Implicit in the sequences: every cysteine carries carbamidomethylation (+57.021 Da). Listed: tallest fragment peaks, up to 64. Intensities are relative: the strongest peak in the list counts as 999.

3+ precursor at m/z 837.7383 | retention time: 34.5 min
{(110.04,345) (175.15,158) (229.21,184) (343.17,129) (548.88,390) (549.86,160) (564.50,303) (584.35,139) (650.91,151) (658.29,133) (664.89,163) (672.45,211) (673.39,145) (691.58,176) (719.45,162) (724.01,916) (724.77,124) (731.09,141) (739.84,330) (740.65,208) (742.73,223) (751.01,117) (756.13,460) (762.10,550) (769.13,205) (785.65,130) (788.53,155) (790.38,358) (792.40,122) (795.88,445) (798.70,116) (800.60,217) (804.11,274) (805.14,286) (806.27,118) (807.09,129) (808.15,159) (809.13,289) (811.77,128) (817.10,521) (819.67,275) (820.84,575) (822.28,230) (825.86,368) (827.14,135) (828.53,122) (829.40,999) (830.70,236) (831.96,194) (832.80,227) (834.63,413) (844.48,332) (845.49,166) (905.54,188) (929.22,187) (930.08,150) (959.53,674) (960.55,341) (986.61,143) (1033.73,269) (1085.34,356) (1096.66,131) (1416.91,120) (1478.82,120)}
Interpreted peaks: 175.15 = y1+ +R | 672.45 = y7+ | 844.48 = y9+ +GD | 959.53 = y10+ +N(deam) | 1096.66 = y11+ +H | 548.88 = y11++ | 1478.82 = y15+ | 739.84 = y15++ | 804.11 = y16++ +Q | 929.22 = y18++ +HI | 1085.34 = y21++ +PTN | 724.01 = y21+++ | 762.10 = y22+++ +N | 805.14 = y23+++ +E | 229.21 = b2+ +VE | 343.17 = b3+ +N | 792.40 = b7+ | 905.54 = b8+ +I | 1033.73 = b9+ +Q | 834.63 = b15++ | 751.01 = b22+++ | 731.09 = y15-H2O++ | 584.35 = y12++ or y6-NH3+ | 691.58 = y14++ or y20+++ | 831.96 = precursor-H2O+++ | 110.04 = immonium H | 845.49 = y9+ M+1 | 960.55 = y10+ M+1
Candidate sequences:
1. VENPTNHIQPTLAHN(deam)GDAGNPASR (confidence 55%)
2. VENPTNHIQPTLAHNGDAGN(deam)PASR (confidence 20%)
3. other (confidence 25%)
Positional isomers that this scan does not fully resolve.

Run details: Species sampled: Toxoplasma gondii. Digested with trypsin. The measurements were made on Orbitrap Eclipse. MS2 resolution: low (0.5 m/z tolerance).